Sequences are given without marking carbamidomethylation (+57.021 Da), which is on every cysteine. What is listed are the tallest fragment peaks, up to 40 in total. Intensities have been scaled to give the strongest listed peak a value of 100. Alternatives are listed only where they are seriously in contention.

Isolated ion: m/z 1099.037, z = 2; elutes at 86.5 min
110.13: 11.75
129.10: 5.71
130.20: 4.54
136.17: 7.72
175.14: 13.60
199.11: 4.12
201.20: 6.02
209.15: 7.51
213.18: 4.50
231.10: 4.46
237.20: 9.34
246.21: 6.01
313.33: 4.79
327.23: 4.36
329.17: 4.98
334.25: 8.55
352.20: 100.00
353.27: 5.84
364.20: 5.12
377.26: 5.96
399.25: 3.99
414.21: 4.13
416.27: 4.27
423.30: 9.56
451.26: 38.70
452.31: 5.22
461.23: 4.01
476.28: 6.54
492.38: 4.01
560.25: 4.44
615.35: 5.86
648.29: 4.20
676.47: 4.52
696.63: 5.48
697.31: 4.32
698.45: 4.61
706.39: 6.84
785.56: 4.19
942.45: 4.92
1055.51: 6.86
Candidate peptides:
1) DVHVPDIGSDEVEVTEVMVK (confidence 90%)
Molecular formula: C94H153N23O35S
Monoisotopic mass: 2196.0620 Da
Matched intensity: 58%
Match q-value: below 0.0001
Measured neutral mass: 2196.059 Da
Explained peaks: y2 246.21 | y3 377.26 | y4 476.28 | y6 706.39 | b3 352.20 | b4 451.26 | y1-H2O 129.10 | b3-H2O 334.25 | a4 423.30 | imm. H 110.13 | b3 M+1 353.27 | b4 M+1 452.31

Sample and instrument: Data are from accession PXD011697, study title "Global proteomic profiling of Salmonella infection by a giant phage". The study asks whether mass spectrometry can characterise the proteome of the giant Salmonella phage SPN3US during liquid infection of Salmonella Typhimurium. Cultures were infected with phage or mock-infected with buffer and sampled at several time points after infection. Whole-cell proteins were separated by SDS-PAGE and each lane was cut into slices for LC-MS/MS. Cells pelleted, boiled in SDS buffer, separated on 12% SDS-PAGE, each lane cut into six slices, reduced (TCEP), alkylated (iodoacetamide), trypsin digested in gel; HPLC-ESI-MS/MS on Orbitrap Fusion Lumos. Conditions of this sample: organism: Salmonella enterica serovar Typhimurium; material: cells; medium: M9CA medium with glucose. Digestion was done with trypsin. Spectra from Orbitrap Fusion Lumos. Fragments were measured at unit resolution, so match them within 0.5 m/z.